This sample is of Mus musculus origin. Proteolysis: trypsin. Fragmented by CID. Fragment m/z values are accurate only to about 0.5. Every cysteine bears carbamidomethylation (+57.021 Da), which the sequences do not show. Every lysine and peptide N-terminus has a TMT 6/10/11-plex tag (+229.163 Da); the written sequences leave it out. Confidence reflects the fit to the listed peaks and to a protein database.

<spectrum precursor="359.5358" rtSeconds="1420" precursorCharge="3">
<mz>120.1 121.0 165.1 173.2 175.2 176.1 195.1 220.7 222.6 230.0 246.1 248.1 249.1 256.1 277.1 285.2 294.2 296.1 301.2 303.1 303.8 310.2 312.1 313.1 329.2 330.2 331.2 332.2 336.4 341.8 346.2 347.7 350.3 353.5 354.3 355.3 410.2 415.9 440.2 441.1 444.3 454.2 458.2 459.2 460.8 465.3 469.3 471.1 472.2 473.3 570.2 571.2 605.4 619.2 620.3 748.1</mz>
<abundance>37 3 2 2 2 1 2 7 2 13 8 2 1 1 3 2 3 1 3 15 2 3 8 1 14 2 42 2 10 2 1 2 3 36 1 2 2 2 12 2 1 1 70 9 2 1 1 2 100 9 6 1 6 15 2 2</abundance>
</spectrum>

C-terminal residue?
It is arginine (R).

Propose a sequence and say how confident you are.
* VEFPEAR (95%)

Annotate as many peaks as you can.
472.2 is y4+, 458.2 is b2+, 120.1 is immonium F, 353.5 is p-H2O+++, 303.1 is b3++, 619.2 is y5+, 329.2 is b1+, 440.2 is b2-H2O+, 473.3 is y4+ iso1, 459.2 is b2+ iso1, 246.1 is y2+, 605.4 is b3+, 310.2 is y5++, 175.2 is y1+, 441.1 is b2-H2O+ iso1, 620.3 is y5+ iso1

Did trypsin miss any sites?
Missed cleavages: none.

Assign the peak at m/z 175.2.
m/z 175.2, ion y1+, the last residue (R), charge 1+.